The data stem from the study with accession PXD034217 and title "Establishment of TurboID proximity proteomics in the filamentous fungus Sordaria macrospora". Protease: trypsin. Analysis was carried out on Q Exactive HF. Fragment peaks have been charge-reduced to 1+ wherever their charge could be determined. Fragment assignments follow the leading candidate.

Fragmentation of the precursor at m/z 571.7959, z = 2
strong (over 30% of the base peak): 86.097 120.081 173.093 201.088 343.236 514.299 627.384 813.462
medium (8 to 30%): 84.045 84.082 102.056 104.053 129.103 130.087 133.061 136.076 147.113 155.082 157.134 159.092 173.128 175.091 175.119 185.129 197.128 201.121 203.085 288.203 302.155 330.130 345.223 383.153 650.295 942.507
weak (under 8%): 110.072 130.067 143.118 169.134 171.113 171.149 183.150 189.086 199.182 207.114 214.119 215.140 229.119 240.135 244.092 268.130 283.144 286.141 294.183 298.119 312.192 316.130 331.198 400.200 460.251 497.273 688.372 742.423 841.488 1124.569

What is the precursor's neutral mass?
It comes to 1141.577 Da, via (m/z − 1.00728) × 2.

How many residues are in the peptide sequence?
Residue count: 9.

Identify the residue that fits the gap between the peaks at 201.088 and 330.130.
The gap is 129.042, which matches glutamate (E), residue mass 129.043.

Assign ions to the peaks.
175.119 = y1, 288.203 = y2, 514.299 = y4, 627.384 = y5, 813.462 = y6, 942.507 = y7, 201.088 = b2, 330.130 = b3, 497.273 = y4-17, 173.093 = a2, 298.119 = int. EW-18, 316.130 = int. EW, 84.045 = imm(E-18), 86.097 = imm(L/I), 102.056 = imm(E), 159.092 = imm(W)

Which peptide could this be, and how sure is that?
{"AEEWLPELR": "99%"}